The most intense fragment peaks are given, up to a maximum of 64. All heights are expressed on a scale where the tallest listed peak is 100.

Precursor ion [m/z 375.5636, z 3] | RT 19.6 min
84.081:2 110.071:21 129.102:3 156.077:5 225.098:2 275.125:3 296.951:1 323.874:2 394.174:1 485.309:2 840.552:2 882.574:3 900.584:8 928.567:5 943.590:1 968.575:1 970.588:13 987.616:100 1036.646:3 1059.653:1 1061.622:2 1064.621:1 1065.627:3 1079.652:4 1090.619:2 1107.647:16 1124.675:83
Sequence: RTARKLRSH (90%)
Modified residues: none; Monoisotopic mass: 1123.6687 Da; Mass error: +0.3 ppm; Share of listed intensity explained: 41%; Bond coverage: 3 of 8; Neutral mass: 1123.669 Da
Peak annotations: [(156.077, "y1 +H"), (968.575, "y8"), (882.574, "b7"), (485.309, "b8++ +S"), (225.098, "y2-H2O"), (1124.675, "precursor"), (84.081, "imm(K-NH3)"), (110.071, "imm(H)")]

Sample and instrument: The study's record names Homo sapiens and Human immunodeficiency virus 1. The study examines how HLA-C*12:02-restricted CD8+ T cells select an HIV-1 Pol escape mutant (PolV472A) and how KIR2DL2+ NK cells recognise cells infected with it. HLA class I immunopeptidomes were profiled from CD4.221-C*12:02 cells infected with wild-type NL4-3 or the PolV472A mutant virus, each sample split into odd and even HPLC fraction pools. Conditions of this sample: strain: CD4.221-C*12:02; material: B lymphoblastoid cells; treatment: HIV-1 NL4-3 PolV472A infection; genotype: virus Pol V472A mutant; time: 3 days post infection; extract: HLA class I peptides (W6/32 immunoprecipitation); fraction: odd fraction pool. Undigested sample; no protease applied. Acquisition instrument: Q Exactive HF.